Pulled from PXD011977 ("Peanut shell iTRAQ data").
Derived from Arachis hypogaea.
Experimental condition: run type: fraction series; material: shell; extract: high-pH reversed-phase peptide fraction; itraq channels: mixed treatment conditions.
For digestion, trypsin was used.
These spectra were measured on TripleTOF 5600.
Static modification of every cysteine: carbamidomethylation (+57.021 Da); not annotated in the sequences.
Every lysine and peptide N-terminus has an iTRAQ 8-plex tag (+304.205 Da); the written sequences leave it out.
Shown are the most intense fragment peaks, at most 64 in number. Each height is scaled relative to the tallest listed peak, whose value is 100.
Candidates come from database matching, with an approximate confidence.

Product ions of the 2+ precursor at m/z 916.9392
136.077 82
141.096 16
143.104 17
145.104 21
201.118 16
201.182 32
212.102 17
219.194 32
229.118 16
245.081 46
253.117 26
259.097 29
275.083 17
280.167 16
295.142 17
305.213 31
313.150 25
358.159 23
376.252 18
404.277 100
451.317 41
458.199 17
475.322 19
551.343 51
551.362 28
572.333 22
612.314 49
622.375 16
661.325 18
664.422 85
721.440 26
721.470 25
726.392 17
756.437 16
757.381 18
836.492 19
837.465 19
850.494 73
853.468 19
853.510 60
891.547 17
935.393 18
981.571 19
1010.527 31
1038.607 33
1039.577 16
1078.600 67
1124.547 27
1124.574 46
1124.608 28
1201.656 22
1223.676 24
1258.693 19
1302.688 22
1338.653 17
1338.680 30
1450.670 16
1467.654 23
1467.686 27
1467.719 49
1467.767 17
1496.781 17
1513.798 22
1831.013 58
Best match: VFLGECNVDELYA
Match confidence: 0.99
Chemical formula: C75[13C]7H125N18[15N]O26S
Calculated monoisotopic mass: 1831.8969 Da
Mass error: -18.0 ppm
Share of listed intensity explained: 36%
Source protein: Glucose-6-phosphate isomerase (Ahy_A08g038524, A0A445BTQ1)
Location: 1149-1161
Taxon: Arachis hypogaea
Measured neutral mass: 1831.864 Da
Residues whose order the peaks leave open: Y12-A13
Peak annotations:
  136.077 imm(Y)
  253.117 y2
  305.213 whole tag
  358.159 internal DEL
  404.277 b1
  551.343 b2
  664.422 b3
  721.470 b4
  850.494 b5
  1010.527 b6
  1124.574 b7
  1223.676 b8
  1338.680 b9
  1450.670 b10-NH3
  1467.719 b10